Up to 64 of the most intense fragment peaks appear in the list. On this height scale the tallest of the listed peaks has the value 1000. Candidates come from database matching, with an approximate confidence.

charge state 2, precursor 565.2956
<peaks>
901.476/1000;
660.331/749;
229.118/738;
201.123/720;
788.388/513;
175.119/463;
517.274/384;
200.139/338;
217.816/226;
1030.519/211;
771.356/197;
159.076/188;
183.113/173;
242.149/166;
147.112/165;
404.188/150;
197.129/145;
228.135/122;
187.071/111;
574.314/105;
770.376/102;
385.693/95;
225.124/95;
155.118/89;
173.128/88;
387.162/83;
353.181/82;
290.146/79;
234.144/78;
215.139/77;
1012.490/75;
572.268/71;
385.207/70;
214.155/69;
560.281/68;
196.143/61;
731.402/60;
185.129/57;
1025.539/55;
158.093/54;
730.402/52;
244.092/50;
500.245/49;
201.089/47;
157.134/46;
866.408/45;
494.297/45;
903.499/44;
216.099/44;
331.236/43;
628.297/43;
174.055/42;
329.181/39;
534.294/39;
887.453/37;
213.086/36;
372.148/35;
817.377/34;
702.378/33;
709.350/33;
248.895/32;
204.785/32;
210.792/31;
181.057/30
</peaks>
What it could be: {"VELQE(me)LNDR": "90%"}
Theoretical neutral mass: 1128.5775 Da | Error: -0.8 ppm | Bond coverage: 8 of 8 | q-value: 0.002 | Order not shown by the fragments: none
Peak identities:
175.119	y1
290.146	y2
404.188	y3
517.274	y4
660.331	y5
788.388	y6
901.476	y7
1030.519	y8
229.118	b2
158.093	y1-NH3
387.162	y3-NH3
500.245	y4-NH3
770.376	y6-H2O
771.356	y6-NH3
385.693	y6-H2O++
201.123	a2
200.139	internal-LN-CO
214.155	internal-LQ-CO
228.135	internal-LN
242.149	internal-LQ
385.207	internal-LQE(me)

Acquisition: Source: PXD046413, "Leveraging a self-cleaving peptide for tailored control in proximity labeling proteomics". The biological material was derived from Homo sapiens. Proteolysis: trypsin. The mass spectrometer used for acquisition was Q Exactive HF. Multiply charged fragments may be listed at their singly charged m/z, since the data were charge-deconvoluted.